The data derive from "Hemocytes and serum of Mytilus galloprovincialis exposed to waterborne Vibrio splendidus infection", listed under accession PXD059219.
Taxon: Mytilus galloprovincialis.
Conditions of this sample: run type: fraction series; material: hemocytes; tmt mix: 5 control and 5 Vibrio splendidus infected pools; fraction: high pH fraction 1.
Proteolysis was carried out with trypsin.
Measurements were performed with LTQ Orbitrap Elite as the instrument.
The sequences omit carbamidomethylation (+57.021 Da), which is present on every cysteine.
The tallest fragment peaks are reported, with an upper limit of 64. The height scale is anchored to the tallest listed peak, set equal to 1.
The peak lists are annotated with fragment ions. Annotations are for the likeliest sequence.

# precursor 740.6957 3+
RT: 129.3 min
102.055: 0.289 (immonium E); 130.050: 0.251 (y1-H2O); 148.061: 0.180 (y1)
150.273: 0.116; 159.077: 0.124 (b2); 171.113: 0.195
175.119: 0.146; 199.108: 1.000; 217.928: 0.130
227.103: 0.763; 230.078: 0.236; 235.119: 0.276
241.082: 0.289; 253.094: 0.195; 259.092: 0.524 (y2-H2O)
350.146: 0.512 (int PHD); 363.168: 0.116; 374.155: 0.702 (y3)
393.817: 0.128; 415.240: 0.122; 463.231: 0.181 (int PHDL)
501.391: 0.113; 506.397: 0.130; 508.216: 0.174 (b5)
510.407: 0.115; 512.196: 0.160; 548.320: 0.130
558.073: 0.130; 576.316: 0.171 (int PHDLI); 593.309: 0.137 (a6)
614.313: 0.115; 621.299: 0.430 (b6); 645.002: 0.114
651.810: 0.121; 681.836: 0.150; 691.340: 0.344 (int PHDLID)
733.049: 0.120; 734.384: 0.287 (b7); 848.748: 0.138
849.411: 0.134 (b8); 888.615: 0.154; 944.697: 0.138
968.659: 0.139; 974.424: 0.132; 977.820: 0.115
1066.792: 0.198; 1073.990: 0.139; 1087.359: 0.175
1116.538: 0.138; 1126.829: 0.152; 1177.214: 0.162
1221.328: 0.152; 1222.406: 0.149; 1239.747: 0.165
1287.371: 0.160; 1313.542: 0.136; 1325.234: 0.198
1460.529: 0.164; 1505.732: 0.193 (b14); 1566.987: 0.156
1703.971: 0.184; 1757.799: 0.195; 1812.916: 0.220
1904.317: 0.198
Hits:
* SAPHDLIDKINDGELEVPEE, good, 90%
Mods: none
Molecular formula: C95H150N24O37
Precursor error: +2.7 ppm
Share of listed intensity explained: 34%
Bonds covered: 8 of 19
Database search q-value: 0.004
Protein: Large ribosomal subunit protein uL11 (MGAL_10B088256, A0A8B6CEW5)
Taxon: Mytilus galloprovincialis
Neutral mass: 2219.065 Da
Residues whose order the peaks leave open: S1-A2, P3-D5, K9-E14, L15-V17, P18-E19